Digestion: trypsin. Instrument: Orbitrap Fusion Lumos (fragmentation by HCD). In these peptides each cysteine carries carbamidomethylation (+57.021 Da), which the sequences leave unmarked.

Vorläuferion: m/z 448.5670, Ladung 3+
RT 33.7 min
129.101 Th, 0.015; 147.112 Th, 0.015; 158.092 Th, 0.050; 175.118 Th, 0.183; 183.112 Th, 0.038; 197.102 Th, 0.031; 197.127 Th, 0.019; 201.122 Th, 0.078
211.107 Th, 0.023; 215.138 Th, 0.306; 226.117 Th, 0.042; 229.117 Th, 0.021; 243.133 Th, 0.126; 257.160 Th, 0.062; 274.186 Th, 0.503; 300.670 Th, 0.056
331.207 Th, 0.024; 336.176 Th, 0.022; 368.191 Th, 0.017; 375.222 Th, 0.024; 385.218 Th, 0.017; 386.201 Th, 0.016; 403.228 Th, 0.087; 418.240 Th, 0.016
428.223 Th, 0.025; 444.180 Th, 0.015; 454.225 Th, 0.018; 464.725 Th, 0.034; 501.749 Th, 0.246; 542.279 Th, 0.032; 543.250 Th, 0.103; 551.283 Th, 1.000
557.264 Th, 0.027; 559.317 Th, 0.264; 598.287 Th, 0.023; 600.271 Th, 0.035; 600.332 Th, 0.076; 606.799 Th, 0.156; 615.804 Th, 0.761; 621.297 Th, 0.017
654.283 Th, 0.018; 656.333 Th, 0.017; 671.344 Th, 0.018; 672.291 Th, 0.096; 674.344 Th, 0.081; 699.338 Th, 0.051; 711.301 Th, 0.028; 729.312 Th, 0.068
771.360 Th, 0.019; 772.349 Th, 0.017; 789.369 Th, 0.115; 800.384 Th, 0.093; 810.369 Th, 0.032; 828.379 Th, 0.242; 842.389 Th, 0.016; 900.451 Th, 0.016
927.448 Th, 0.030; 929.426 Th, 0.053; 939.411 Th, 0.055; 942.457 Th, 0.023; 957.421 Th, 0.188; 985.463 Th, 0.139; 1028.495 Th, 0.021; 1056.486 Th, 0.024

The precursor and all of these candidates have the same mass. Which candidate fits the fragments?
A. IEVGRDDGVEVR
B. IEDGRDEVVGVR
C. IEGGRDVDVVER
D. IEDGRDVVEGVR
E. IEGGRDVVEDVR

(A)
Ion matches (b and y): 11 for A, 6 for B, 6 for C, 7 for D and 5 for E.

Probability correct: 0.99
Annotated peaks: 551.28 (y10(2+)) | 615.80 (y11(2+)) | 274.19 (y2) | 215.14 (a2) | 559.32 (y5) | 501.75 (y9(2+)) | 175.12 (y1) | 606.80 (y11-H2O(2+)) | 985.46 (y9-NH3) | 243.13 (b2) | 789.37 (y7) | 403.23 (y3) | 674.34 (y6) | 201.12 (EV-CO internal) | 257.16 (y2-NH3) | 158.09 (y1-NH3) | 464.73 (y8-NH3(2+)) | 542.28 (y10-H2O(2+)) | 428.22 (VGRD internal) | 211.11 (EV-H2O internal) | 229.12 (EV internal) | 771.36 (y7-H2O) | 656.33 (y6-H2O) | 772.35 (y7-NH3) | 385.22 (y3-H2O) | 386.20 (y3-NH3) | 842.39 (b8) | 444.18 (GRDD internal)